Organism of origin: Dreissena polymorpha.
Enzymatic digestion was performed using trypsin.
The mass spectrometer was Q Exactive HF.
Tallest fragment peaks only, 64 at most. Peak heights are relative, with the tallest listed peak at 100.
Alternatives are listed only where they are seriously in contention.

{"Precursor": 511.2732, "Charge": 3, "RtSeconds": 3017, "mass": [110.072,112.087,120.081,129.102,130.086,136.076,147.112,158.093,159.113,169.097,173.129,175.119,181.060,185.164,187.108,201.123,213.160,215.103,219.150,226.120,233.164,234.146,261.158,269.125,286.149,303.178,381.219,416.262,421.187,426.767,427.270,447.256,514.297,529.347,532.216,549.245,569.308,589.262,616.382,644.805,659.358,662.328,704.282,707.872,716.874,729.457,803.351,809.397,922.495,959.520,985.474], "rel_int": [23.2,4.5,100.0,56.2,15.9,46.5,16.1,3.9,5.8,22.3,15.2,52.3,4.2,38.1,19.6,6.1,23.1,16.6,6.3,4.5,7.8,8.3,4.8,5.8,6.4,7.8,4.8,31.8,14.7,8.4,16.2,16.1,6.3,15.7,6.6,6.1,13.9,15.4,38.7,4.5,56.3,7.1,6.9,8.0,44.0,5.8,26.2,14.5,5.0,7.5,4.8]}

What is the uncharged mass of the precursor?
That works out to 1530.798 Da: (m/z − 1.00728) × 3.

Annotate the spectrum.
175.12,y1
303.18,y2
416.26,y3
529.35,y4
616.38,y5
729.46,y6
959.52,y8
659.36,y11 2+
716.87,y12 2+
215.10,b2
803.35,b7
158.09,y1-NH3
286.15,y2-NH3
707.87,y12-H2O 2+
187.11,a2
112.09,immonium R-NH3

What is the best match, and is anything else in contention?
VDTTRDDISLLQR, probability 0.99

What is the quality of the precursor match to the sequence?
We calculate m/z 511.2740, so the error is -1.6 ppm.

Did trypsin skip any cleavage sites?
Yes, 1; the enzyme did not cut after R5.

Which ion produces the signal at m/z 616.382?
Assignment for m/z 616.382: y5, i.e. the last 5 residues (SLLQR), charge 1+.